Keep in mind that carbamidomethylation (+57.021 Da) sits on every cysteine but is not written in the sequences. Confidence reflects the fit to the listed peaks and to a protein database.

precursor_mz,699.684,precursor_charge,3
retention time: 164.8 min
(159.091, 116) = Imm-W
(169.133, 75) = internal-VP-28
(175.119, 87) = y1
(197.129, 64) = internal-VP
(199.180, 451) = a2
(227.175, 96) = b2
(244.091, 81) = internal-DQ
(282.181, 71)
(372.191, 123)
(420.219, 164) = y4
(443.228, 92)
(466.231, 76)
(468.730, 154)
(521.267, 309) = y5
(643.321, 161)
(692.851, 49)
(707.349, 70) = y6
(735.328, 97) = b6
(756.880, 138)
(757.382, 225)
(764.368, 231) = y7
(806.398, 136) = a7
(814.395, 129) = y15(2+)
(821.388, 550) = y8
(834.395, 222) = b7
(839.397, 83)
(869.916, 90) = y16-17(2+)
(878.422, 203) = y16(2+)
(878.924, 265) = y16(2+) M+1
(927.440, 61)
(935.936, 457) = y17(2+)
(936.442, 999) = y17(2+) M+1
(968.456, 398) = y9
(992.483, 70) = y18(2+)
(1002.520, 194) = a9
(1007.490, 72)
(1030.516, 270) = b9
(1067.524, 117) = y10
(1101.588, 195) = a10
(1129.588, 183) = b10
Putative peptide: LIDQDQVPVVFGGWTSASR with a sodium ion in place of a proton (+21.982 Da) (unlocalised) [0.90]

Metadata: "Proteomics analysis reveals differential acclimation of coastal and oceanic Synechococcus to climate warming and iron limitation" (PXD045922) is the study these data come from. Sample details: organism: Synechococcus sp; material: cells; medium: Aquil synthetic seawater. Protein cleavage by trypsin. Tandem mass spectra were obtained on Q Exactive.